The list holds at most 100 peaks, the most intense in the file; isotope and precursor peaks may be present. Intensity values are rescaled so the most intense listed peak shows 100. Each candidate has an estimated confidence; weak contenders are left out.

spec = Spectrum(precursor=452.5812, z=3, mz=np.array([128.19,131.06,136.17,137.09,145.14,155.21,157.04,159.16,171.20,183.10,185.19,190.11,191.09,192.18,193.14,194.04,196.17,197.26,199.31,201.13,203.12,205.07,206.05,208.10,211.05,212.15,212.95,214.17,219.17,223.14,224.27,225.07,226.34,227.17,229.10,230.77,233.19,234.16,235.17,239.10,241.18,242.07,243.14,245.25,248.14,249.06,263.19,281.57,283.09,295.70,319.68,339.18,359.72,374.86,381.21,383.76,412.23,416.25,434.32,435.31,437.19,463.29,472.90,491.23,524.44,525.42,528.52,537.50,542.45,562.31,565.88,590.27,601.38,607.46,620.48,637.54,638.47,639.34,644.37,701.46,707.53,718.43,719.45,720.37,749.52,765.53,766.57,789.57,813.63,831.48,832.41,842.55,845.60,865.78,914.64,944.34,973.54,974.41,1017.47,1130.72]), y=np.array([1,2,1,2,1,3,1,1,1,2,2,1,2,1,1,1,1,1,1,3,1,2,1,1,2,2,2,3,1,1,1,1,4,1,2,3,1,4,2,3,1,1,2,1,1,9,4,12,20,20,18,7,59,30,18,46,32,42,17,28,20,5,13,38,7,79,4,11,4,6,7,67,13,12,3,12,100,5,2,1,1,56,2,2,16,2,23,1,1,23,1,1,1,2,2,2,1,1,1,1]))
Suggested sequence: VEDFVQLLEGAK[Label:13C(6)15N(2)] (0.99)
Modifications: a heavy SILAC label on K12 | Calculated monoisotopic mass: 1354.7224 Da | Matched intensity: 77% | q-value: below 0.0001 | Protein's organism: Staphylococcus aureus | Order taken from the database: V1-E2, D3-F4
Peak labels:
- y1, 155.21
- y2, 226.34
- y3, 283.09
- y4, 412.23
- y5, 525.42
- y5^2, 263.19
- y6, 638.47
- y6^2, 319.68
- y7, 766.57
- y7^2, 383.76
- b2, 229.10
- b4, 491.23
- b5, 590.27
- b5^2, 295.70
- b6, 718.43
- b6^2, 359.72
- b7, 831.48
- b7^2, 416.25
- b8^2, 472.90
- b9^2, 537.50
- b10^2, 565.88
- b11^2, 601.38
- y1-H2O, 137.09
- y7-NH3, 749.52
- y7-H2O^2, 374.86
- b9-H2O^2, 528.52
- a2, 201.13
- a4, 463.29
- a5, 562.31
- y6+i, 639.34
- b6+i, 719.45
- b7+i, 832.41

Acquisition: organism=Staphylococcus aureus subsp. aureus str. Newman. Digested with trypsin. The fragment scans are low resolution (about ±0.5 m/z).